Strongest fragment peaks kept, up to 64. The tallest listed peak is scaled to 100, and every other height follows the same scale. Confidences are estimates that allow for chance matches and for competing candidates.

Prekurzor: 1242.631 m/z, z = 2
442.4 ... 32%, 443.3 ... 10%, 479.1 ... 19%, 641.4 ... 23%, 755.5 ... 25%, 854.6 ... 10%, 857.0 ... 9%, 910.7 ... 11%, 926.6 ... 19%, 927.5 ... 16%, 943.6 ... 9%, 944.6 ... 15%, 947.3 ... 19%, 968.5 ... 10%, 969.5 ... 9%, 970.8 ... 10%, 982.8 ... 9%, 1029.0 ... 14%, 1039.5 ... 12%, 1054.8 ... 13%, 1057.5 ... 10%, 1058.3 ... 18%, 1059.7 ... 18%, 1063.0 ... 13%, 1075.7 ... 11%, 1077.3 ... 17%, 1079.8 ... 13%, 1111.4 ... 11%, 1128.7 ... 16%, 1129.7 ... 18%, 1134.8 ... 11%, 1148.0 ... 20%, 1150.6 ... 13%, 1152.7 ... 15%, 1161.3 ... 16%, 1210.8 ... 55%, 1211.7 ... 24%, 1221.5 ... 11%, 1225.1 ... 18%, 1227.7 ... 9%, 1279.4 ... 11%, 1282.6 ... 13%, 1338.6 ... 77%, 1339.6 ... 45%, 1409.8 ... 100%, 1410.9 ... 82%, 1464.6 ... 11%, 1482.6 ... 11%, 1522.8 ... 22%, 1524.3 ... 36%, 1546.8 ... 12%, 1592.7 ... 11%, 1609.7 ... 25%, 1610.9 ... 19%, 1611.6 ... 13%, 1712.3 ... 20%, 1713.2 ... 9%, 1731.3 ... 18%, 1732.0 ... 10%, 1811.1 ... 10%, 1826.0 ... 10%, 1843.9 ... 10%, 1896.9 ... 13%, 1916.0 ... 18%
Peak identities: y4 = 442.4, y6 +AQ = 641.4, y7 +N = 755.5, y8 +V = 854.6, y9 +N = 968.5, y11 +NQ = 1210.8, y13 +GA = 1338.6, y14 +A = 1409.8, y15 +I = 1522.8, y16 +S = 1609.7, b10 = 1075.7, b18 = 1843.9, b9-18 = 944.6, b10-18 = 1057.5, b10-17 = 1058.3, b11-18 = 1128.7, b11-17 = 1129.7, b18-18 = 1826.0, b19-18 = 1896.9, y4 isotope = 443.3, y11 isotope = 1211.7, y13 isotope = 1339.6, y14 isotope = 1410.9, y16 isotope = 1610.9
Candidates:
1. MTEGQNTLSIAGANQNVNAQPVVK, probability 90%
Modifications: none; Explained intensity: 55%; Backbone bonds with an ion: 10 of 23; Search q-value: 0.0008; Source protein: Heparinase II/III-like C-terminal domain-containing protein (M408DRAFT_325905, A0A0C2X923); Position in protein: 588-611; Organism: Serendipita vermifera; Observed mass: 2483.247 Da

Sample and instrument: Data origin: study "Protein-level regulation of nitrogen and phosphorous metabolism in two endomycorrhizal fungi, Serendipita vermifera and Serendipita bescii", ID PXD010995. The biological source of the sample is Serendipita vermifera MAFF 305830. Conditions of this sample: method: 2D LC-MS/MS, LTQ Orbitrap. Proteins were cut into peptides with trypsin. The fragment scans are low resolution (about ±0.5 m/z).